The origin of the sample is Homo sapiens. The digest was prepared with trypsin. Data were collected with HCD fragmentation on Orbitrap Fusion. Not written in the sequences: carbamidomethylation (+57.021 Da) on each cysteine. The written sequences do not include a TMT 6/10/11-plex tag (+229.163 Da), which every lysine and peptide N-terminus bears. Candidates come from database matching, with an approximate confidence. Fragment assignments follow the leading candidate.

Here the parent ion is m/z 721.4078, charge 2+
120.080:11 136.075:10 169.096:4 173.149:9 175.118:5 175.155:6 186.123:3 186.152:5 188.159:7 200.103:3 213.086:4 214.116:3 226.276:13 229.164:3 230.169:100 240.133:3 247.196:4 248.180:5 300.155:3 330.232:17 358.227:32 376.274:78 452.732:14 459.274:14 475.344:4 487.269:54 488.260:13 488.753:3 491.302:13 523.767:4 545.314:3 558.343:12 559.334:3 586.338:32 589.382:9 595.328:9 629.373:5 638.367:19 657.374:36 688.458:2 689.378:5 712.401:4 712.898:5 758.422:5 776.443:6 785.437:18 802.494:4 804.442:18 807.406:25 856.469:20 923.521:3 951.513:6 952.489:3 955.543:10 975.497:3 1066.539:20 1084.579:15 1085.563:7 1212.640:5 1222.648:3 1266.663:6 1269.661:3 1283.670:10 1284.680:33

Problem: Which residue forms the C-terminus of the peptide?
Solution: Lysine [K].

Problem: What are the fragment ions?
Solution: y1 +K = 376.27 | y2 +D = 491.30 | y3 +F = 638.37 | y4 +F = 785.44 | y5 +A = 856.47 | y6 +V = 955.54 | y7 +E = 1084.58 | b1 +Q = 358.23 | b2 +E = 487.27 | b3 +V = 586.34 | b4 +A = 657.37 | b5 +F = 804.44 | b6 +F = 951.51 | b7 +D = 1066.54 | a1 = 330.23 | a2 = 459.27 | a3 = 558.34 | a5 = 776.44 | a6 = 923.52 | precursor-H2O 2+ = 712.40 | precursor-NH3 2+ = 712.90 | EVA internal = 300.16 | imm F = 120.08 | tag ion = 230.17

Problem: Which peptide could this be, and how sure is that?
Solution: QEVAFFDK
Probability: 99%

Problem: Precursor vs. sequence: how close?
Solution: The m/z calculates to 721.4082, so the error is -0.6 ppm.

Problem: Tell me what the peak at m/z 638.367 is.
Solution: Peak at m/z 638.367, assigned y3: the last 3 residues (FDK), charge 1+.

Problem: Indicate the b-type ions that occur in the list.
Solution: b1, b2, b3, b4, b5, b6 and b7.

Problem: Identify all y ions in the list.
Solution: y1, y2, y3, y4, y5, y6 and y7.